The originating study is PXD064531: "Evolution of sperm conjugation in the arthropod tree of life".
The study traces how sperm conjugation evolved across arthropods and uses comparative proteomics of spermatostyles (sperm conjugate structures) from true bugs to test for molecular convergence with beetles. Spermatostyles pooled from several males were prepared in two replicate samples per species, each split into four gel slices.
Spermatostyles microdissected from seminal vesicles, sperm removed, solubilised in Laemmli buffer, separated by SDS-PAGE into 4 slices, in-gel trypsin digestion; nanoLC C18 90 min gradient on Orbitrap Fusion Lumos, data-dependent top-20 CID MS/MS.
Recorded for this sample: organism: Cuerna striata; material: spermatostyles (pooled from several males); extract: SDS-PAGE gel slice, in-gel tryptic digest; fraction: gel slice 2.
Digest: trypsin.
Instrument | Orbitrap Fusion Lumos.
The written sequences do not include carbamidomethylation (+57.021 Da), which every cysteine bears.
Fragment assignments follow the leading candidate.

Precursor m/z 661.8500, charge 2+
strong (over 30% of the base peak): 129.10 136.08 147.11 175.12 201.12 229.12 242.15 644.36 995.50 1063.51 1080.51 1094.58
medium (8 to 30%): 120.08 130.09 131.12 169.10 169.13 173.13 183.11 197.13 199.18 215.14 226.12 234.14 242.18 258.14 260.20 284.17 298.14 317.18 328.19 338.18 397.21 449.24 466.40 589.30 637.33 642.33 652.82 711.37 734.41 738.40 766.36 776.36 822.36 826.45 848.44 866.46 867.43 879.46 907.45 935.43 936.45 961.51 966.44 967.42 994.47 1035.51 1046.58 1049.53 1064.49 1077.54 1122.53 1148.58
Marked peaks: nothing assigned
Interpretation: no confident match